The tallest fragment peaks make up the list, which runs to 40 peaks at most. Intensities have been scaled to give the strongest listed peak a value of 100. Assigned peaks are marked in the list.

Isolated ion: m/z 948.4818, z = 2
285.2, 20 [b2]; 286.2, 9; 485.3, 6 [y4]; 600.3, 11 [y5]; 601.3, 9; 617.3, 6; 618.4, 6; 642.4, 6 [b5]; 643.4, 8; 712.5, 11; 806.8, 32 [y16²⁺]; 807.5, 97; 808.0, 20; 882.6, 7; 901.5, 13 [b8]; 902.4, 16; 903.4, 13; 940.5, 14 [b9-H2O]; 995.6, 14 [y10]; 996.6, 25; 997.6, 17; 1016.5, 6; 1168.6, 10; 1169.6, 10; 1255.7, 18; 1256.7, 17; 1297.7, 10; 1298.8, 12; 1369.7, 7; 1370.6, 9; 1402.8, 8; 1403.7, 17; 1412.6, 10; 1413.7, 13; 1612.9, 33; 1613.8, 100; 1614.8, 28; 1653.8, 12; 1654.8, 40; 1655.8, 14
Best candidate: FHPLFSGDGGPAIDQIPK
Match probability: 90%
PTMs: none | Error: -4.6 ppm | Neutral mass: 1894.949 Da | Stretches of unproven order: F1-H2, P3-F5, S6-D8, G9-I13, Q15-K18

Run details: Species sampled: Prymnesium parvum. Sample details: strain: 12B1; material: lyophilized cell pellet; extract: tryptic peptides (urea/SDS lysate). Enzymatic digestion was performed using trypsin. Recorded with CID fragmentation (instrument: Orbitrap Fusion). The fragment scans are low resolution (about ±0.5 m/z).